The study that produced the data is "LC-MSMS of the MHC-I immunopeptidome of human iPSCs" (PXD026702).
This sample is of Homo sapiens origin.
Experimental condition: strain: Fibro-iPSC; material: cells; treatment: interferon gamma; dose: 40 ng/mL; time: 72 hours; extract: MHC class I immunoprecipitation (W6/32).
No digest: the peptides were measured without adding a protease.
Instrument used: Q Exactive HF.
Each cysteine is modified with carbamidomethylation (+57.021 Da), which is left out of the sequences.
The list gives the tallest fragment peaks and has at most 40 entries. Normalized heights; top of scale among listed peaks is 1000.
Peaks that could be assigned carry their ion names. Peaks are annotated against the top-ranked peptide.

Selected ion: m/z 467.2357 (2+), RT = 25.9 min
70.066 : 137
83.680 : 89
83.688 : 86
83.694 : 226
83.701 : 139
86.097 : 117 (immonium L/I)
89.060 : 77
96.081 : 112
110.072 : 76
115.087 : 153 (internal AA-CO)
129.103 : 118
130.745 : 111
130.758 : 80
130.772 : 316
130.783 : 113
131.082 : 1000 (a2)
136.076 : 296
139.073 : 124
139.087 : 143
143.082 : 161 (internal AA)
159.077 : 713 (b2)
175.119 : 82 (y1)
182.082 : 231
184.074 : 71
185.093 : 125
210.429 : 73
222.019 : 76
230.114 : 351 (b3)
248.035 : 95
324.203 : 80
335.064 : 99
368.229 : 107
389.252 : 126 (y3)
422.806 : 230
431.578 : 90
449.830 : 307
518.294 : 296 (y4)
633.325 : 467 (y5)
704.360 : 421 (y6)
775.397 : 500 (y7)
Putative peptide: SAAADETLR
Match confidence: 99%
Mods: none; Molecular formula: C37H64N12O16; Cleavages seen: 6 of 8; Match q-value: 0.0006; Order taken from the database: S1-A2, T7-L8